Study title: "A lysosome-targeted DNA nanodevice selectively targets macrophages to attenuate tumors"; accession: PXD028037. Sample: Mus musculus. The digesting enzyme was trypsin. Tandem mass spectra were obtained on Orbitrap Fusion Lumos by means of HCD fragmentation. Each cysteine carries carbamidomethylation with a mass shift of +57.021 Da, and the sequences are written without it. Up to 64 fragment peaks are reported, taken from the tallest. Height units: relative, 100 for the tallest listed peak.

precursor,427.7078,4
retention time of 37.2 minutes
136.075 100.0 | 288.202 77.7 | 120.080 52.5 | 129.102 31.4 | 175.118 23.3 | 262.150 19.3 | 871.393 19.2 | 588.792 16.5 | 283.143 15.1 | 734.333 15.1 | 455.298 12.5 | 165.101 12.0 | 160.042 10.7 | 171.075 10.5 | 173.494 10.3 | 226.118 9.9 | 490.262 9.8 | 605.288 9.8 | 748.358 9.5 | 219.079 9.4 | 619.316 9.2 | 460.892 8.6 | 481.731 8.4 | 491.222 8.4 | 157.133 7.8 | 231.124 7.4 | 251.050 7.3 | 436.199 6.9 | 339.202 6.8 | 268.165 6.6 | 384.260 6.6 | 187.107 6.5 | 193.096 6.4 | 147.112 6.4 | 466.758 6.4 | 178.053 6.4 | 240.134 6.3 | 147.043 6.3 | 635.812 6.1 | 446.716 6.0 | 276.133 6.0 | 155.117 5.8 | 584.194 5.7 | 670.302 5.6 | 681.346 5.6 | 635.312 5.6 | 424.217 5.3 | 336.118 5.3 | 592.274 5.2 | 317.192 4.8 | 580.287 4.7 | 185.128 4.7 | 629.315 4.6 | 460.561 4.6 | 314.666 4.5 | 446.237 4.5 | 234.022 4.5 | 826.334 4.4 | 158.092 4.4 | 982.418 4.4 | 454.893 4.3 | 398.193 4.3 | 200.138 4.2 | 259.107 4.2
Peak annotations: y_1 +R (175.118) | y_2 +I (288.202) | y_4 +SD (490.262) | y_5 +D (605.288) | y_6 +E (734.333) | y_7 +H (871.393) | y_7²⁺ (436.199) | y_11²⁺ (635.312) | y_1-NH3 (158.092) | a_2 (283.143) | internal-FQ (276.133) | Imm-F (120.080) | Imm-Y (136.075) | y_11²⁺+i (635.812)
Leading candidate: YFQGVNKHEDSDIR
Certainty: secure
Could also be: nothing close
Modified residues: none
Chemical formula: C74H110N22O25
Precursor mass error: +0.5 ppm
Explained intensity: 48%
Source protein: Beta-glucuronidase (Gusb, P12265)
Residues: 340-353
Taxon: Mus musculus
Termini: one end was not made by the enzyme
Order not shown by the fragments: Y1-Q3, G4-K7, S11-D12